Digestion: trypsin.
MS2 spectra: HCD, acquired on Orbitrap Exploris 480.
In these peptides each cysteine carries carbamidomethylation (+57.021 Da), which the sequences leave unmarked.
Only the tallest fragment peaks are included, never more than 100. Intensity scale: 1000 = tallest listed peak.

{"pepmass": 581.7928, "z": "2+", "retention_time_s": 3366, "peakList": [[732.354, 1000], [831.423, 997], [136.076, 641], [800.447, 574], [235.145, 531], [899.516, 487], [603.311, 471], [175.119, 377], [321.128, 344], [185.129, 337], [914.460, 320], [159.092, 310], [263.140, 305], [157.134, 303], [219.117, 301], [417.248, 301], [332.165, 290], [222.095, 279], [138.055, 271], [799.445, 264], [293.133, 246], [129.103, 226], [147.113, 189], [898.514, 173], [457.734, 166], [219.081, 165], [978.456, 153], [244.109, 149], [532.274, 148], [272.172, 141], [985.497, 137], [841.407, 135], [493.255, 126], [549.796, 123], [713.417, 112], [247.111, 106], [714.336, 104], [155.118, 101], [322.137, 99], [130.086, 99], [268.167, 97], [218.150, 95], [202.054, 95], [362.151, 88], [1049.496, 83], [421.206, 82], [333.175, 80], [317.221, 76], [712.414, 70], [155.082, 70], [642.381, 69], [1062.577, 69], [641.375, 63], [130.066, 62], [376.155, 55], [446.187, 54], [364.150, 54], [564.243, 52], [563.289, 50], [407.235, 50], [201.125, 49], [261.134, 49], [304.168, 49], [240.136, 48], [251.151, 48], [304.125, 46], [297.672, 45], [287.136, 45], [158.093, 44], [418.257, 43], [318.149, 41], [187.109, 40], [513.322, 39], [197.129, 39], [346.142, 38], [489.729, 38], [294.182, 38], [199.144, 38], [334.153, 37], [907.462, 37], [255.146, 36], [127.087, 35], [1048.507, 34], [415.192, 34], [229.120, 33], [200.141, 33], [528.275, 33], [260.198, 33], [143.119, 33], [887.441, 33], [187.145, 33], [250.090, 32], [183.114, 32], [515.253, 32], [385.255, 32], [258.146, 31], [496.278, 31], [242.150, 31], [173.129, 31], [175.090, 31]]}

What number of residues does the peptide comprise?
Residues: 10.

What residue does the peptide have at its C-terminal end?
That is arginine (R).

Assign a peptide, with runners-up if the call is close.
- LAM(+15.99)VEADLER (0.99)

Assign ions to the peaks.
y6 at 732.354 | y7 at 831.423 | y5 at 603.311 | y1 at 175.119 | b2 at 185.129 | y8-64 at 914.460 | a2 at 157.134 | y3 at 417.248 | b3 at 332.165 | y8-64(2+) at 457.734 | y8 at 978.456 | y4 at 532.274 | y9-64 at 985.497 | b8-18 at 841.407 | prec-64(2+) at 549.796 | b3-64 at 268.167 | y9 at 1049.496 | int(M(+15.99)VE) at 376.155 | a3 at 304.168 | y2-17 at 287.136 | y1-17 at 158.093 | int(AM(+15.99)V) at 318.149 | y8(2+) at 489.729 | b5-64 at 496.278

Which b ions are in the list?
b2 and b3.

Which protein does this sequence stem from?
Tropomyosin-2 (Q1HPQ0), residues 169 to 178; it is shared, with other genes numbering 1.

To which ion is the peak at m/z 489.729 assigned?
The peak at m/z 489.729 is assigned to y8(2+), which represents the last 8 residues (MVEADLER), charge 2+.